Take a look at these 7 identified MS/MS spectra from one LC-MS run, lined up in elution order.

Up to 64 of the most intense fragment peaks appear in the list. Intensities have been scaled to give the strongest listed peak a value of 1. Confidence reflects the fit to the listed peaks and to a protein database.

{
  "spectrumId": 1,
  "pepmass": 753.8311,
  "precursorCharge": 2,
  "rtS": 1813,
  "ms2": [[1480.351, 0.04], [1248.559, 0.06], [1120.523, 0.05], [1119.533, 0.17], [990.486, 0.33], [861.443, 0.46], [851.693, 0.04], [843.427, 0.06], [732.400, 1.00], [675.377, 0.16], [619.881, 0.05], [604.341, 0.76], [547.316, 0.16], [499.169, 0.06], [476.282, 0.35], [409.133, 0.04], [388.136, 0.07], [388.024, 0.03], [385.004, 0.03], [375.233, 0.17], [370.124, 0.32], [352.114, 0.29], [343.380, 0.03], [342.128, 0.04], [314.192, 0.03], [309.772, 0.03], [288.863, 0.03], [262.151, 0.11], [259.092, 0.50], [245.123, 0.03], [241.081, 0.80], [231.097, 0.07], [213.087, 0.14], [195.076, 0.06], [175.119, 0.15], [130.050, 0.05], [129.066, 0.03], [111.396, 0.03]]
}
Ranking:
1. EEEEEEGAGATLSR: 0.99
Calculated mass: 1505.6482 Da; Precursor error: -0.3 ppm; Explained intensity: 85%
Fragment assignments: 129.07 [int GA]; 175.12 [y1]; 231.10 [a2]; 241.08 [b2-H2O]; 245.12 [y2-NH3]; 259.09 [b2]; 262.15 [y2]; 370.12 [b3-H2O]; 375.23 [y3]; 388.14 [b3]; 476.28 [y4]; 499.17 [b4-H2O]; 547.32 [y5]; 604.34 [y6]; 675.38 [y7]; 732.40 [y8]; 843.43 [y9-H2O]; 861.44 [y9]; 990.49 [y10]; 1119.53 [y11]; 1248.56 [y12]

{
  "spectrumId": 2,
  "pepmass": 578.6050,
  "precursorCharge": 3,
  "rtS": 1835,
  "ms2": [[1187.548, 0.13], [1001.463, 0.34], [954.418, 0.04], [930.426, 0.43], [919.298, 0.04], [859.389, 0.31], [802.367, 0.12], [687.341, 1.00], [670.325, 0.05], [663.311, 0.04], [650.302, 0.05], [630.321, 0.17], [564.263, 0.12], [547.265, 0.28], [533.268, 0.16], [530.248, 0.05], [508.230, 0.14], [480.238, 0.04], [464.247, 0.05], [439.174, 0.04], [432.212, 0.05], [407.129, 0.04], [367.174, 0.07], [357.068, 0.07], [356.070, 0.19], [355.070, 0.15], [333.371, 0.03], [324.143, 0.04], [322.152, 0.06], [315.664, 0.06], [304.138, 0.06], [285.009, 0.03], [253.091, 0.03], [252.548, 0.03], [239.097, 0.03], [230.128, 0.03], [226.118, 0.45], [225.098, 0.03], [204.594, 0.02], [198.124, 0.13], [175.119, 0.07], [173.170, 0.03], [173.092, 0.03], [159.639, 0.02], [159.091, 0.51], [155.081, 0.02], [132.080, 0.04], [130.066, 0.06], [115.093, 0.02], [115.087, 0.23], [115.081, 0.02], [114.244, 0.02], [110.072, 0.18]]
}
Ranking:
1. PQPSHWAAGDGPTQER: 0.99
Calculated mass: 1732.7917 Da; Precursor error: +0.8 ppm; Explained intensity: 75%
Fragment assignments: 110.07 [imm(H)]; 155.08 [int GP]; 159.09 [imm(W)]; 175.12 [y1]; 198.12 [a2]; 225.10 [int SH]; 226.12 [b2]; 304.14 [int PSH-H2O]; 315.66 [y5++]; 322.15 [int PSH]; 324.14 [int HW]; 367.17 [b6++]; 508.23 [int PSHW]; 533.27 [y4]; 547.27 [b5]; 630.32 [y5]; 650.30 [int PSHWAA]; 687.34 [y6]; 802.37 [y7]; 859.39 [y8]; 930.43 [y9]; 1001.46 [y10]; 1187.55 [y11]

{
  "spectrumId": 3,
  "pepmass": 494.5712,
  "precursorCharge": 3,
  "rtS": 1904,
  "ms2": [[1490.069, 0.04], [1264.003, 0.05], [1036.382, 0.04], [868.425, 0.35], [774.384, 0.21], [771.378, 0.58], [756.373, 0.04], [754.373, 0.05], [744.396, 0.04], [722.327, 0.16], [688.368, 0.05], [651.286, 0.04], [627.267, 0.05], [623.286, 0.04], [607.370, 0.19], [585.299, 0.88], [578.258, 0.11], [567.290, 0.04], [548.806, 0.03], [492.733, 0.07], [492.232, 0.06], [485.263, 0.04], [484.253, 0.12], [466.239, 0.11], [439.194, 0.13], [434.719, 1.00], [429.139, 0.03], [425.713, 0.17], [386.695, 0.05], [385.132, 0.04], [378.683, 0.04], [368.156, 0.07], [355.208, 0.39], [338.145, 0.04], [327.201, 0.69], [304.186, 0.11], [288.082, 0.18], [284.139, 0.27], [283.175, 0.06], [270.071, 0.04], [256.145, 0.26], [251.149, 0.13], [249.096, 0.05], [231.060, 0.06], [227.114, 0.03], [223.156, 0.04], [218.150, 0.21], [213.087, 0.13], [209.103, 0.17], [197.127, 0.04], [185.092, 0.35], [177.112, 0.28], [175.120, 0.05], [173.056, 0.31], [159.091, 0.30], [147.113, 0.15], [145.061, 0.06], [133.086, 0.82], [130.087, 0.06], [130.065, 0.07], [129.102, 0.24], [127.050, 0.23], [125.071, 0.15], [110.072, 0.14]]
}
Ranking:
1. [Acetyl]-KRGDDPWTEHAK: 0.90
Calculated mass: 1480.7059 Da; Precursor error: -9.5 ppm; Explained intensity: 66%
Fragment assignments: 110.07 [imm(H)]; 129.10 [y1-H2O]; 130.09 [y1-NH3]; 145.06 [int GD-CO]; 147.11 [y1]; 159.09 [imm(W)]; 173.06 [int GD]; 185.09 [int DP-CO]; 209.10 [int HA]; 213.09 [int DP]; 218.15 [y2]; 231.06 [int DD]; 256.15 [int PW-CO]; 284.14 [int PW]; 288.08 [int GDD]; 338.15 [int EHA]; 355.21 [y3]; 368.16 [int TEH]; 385.13 [int GDDP]; 425.71 [y7-H2O++]; 434.72 [y7++]; 439.19 [int TEHA]; 466.24 [y4-H2O]; 484.25 [y4]; 492.23 [y8++]; 492.73 [y8++ isotope]; 567.29 [y5-H2O]; 578.26 [y10++]; 585.30 [y5]; 651.29 [int PWTEH]; 722.33 [int PWTEHA]; 771.38 [y6]; 868.43 [y7]

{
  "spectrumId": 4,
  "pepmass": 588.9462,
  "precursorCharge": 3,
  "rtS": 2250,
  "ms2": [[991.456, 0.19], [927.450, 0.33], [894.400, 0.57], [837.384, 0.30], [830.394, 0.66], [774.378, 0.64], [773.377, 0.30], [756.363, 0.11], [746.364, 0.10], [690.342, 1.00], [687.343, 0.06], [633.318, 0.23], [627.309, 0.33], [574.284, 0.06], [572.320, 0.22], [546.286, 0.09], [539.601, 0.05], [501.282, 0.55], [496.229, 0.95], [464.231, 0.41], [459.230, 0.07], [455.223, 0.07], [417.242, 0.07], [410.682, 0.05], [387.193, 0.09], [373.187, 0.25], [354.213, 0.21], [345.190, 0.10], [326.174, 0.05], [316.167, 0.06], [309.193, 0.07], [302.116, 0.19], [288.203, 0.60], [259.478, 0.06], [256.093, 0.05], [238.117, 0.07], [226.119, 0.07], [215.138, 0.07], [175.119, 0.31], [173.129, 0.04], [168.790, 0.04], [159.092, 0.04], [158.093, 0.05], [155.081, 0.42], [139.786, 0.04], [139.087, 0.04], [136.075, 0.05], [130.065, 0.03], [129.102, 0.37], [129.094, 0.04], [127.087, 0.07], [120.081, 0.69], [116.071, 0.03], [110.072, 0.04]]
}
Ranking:
1. [Carbamyl]-WNMWIPGFGSEEIR: 0.90
Calculated mass: 1763.8090 Da; Precursor error: +4.4 ppm; Explained intensity: 26%
Fragment assignments: 120.08 [imm(F)]; 158.09 [y1-NH3]; 159.09 [imm(W)]; 175.12 [y1]; 288.20 [y2]; 417.24 [y3]; 546.29 [y4]; 633.32 [y5]; 690.34 [y6]

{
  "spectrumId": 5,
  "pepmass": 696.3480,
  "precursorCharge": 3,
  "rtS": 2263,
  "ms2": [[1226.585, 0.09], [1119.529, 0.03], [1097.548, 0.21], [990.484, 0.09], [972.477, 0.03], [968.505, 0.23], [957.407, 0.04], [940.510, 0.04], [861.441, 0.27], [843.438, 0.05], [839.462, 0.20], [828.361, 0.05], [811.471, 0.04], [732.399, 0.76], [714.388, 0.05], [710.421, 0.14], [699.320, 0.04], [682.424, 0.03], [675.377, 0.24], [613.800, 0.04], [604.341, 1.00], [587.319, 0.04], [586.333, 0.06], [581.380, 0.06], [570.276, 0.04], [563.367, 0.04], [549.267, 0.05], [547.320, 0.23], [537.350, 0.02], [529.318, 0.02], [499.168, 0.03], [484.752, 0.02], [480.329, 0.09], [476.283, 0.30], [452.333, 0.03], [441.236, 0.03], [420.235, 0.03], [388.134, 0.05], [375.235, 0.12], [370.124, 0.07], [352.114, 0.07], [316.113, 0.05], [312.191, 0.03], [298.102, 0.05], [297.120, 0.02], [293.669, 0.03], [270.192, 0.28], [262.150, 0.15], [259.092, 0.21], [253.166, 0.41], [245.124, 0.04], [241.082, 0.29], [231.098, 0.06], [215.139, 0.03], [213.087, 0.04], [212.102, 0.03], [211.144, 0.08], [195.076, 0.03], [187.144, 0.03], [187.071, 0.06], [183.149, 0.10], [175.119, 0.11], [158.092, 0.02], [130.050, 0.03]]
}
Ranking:
1. LRPLTEEEEEEGAGATLSR: 0.99
Calculated mass: 2086.0178 Da; Precursor error: +2.1 ppm; Explained intensity: 95%
Fragment assignments: 158.09 [y1-NH3]; 175.12 [y1]; 183.15 [int PL-CO]; 187.07 [int EG]; 187.14 [int LT-CO]; 211.14 [int PL]; 213.09 [int TE-H2O]; 215.14 [int LT]; 231.10 [int TE]; 241.08 [int EE-H2O]; 245.12 [y2-NH3]; 253.17 [b2-NH3]; 259.09 [int EE]; 262.15 [y2]; 270.19 [b2]; 293.67 [y6-H2O++]; 298.10 [int EEG-H2O]; 312.19 [int PLT]; 316.11 [int EEG]; 370.12 [int EEE-H2O]; 375.24 [y3]; 388.13 [int EEE]; 420.24 [b7++]; 441.24 [int PLTE]; 452.33 [a4]; 476.28 [y4]; 480.33 [b4]; 484.75 [b8++]; 547.32 [y5]; 563.37 [b5-H2O]; 570.28 [int PLTEE]; 581.38 [b5]; 586.33 [y6-H2O]; 587.32 [y6-NH3]; 604.34 [y6]; 613.80 [b10++]; 675.38 [y7]; 682.42 [a6]; 699.32 [int PLTEEE]; 710.42 [b6]; 714.39 [y8-H2O]; 732.40 [y8]; 811.47 [a7]; 839.46 [b7]; 843.44 [y9-H2O]; 861.44 [y9]; 940.51 [a8]; 968.51 [b8]; 972.48 [y10-H2O]; 990.48 [y10]; 1097.55 [b9]; 1119.53 [y11]; 1226.59 [b10]

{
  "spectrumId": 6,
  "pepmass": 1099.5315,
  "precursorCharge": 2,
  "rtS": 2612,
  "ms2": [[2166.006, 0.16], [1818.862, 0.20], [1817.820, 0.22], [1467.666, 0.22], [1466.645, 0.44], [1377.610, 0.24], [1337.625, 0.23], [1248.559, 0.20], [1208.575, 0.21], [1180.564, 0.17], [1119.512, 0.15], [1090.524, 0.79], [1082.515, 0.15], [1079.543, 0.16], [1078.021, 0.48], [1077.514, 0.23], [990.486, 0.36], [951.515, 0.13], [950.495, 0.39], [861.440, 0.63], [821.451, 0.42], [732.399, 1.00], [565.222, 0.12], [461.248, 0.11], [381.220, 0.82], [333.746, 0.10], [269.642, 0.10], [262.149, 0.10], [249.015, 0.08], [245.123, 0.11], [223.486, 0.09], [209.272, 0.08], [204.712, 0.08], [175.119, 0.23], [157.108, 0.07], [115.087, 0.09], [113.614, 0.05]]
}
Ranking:
1. [Gln->pyro-Glu]-QLRPLTEEEEEEGAGATLSR: 0.90
Calculated mass: 2197.0499 Da; Precursor error: -0.6 ppm; Explained intensity: 73%
Fragment assignments: 157.11 [y1-H2O]; 175.12 [y1]; 245.12 [y2-NH3]; 262.15 [y2]; 381.22 [b3]; 461.25 [b4-NH3]; 732.40 [y8]; 821.45 [b7]; 861.44 [y9]; 950.50 [b8]; 990.49 [y10]; 1079.54 [b9]; 1090.52 [precursor-H2O++]; 1119.51 [y11]; 1208.58 [b10]; 1248.56 [y12]; 1337.63 [b11]; 1377.61 [y13]; 1466.65 [b12]; 1817.82 [y17]

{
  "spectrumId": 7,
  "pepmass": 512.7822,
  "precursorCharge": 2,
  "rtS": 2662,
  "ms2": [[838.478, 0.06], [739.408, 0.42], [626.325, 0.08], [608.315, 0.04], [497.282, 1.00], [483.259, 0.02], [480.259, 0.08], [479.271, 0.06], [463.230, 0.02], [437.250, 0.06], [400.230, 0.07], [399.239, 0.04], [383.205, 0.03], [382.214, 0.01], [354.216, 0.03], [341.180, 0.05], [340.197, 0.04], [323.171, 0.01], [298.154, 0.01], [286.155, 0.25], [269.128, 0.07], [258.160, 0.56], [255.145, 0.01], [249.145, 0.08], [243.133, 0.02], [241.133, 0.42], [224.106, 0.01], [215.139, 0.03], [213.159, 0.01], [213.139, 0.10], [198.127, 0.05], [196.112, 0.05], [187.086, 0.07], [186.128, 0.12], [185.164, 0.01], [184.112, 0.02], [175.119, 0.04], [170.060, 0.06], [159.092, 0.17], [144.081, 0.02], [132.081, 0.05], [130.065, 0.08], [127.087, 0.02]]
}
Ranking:
1. WVLEPPGAR: 0.99
Calculated mass: 1023.5502 Da; Precursor error: -0.3 ppm; Explained intensity: 67%
Fragment assignments: 159.09 [imm(W)]; 175.12 [y1]; 185.16 [int VL-CO]; 213.16 [int VL]; 215.14 [int LE-CO]; 243.13 [int LE]; 249.15 [y5++]; 258.16 [a2]; 286.16 [b2]; 323.17 [int PPGA]; 383.21 [y4-NH3]; 399.24 [b3]; 400.23 [y4]; 480.26 [y5-NH3]; 497.28 [y5]; 608.32 [y6-H2O]; 626.33 [y6]; 739.41 [y7]; 838.48 [y8]

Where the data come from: This one is from Homo sapiens. Fragmentation method: HCD.